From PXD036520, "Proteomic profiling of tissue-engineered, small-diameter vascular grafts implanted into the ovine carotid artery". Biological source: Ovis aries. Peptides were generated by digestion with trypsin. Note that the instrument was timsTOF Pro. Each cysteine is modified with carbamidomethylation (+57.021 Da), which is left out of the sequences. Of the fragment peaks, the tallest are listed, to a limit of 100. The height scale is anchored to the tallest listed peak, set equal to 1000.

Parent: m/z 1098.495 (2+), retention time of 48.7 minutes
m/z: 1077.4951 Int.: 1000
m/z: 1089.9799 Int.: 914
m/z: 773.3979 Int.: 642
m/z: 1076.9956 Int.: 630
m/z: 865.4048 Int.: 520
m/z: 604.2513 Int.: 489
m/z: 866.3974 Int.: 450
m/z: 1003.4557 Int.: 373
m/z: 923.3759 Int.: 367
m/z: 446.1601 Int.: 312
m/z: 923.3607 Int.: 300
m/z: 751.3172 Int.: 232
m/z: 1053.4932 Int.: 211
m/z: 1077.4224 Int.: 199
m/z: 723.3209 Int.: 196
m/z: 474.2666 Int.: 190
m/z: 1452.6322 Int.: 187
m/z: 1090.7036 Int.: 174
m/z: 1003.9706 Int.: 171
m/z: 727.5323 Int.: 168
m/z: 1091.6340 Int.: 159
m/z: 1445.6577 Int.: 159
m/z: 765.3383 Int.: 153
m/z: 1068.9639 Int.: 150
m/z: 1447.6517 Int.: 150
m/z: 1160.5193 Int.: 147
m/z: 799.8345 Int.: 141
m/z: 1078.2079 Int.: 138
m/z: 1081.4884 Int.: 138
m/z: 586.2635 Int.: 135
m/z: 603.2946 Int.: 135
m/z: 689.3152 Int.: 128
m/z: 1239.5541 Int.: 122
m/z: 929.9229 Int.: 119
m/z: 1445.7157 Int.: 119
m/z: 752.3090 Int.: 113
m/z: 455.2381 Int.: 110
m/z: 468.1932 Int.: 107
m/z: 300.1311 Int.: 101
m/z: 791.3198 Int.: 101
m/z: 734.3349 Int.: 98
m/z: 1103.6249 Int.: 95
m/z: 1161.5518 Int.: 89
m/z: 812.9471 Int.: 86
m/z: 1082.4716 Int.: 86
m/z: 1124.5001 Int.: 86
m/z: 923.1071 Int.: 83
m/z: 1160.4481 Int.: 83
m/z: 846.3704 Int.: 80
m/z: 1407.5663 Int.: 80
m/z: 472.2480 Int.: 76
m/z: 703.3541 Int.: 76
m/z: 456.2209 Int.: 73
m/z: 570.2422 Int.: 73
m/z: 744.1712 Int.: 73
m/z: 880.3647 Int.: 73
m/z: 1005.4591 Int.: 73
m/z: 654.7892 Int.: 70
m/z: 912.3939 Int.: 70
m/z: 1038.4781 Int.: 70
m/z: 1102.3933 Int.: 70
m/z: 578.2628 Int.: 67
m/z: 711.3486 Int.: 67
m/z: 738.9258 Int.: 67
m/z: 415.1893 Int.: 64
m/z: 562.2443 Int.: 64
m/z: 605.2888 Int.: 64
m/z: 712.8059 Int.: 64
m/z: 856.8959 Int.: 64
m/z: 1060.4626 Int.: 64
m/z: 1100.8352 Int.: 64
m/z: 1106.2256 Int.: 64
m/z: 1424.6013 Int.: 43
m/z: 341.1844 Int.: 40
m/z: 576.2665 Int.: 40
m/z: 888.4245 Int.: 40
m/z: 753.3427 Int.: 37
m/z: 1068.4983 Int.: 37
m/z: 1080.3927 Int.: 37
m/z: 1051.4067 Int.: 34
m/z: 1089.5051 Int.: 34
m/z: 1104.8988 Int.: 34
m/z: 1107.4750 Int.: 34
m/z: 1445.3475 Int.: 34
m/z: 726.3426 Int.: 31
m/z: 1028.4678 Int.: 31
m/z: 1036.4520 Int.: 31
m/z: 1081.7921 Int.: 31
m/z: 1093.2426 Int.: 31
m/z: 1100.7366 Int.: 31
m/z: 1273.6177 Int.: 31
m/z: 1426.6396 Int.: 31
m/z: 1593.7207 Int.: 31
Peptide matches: {"[Carbamyl]-FFEHFGDLSNADAVMNNPK": "85%"}
Modified residues: carbamylation on the N-terminus
Formula: C97H138N26O31S
Calculated monoisotopic mass: 2194.9742 Da
Matched intensity: 36%
Bond coverage: 12 of 18
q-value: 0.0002
Stretches of unproven order: G6-D7, N10-A11, A13-V14, N16-K19
Fragment ions:
  1089.9799 parent-NH3++
  773.3979 y7
  865.4048 y16++
  604.2513 b4
  1003.4557 y18++
  923.3607 b7
  751.3172 b5
  723.3209 a5
  1445.6577 y14
  1160.5193 y11
  586.2635 y5-NH3
  603.2946 y5
  929.9229 y17++
  472.2480 y4
  654.7892 b11++
  562.2443 b9++
  856.8959 y16-NH3++
  341.1844 y3-NH3
  888.4245 y8
  1089.5051 parent-H2O++
  1036.4520 b8
  1273.6177 y12
  1593.7207 b14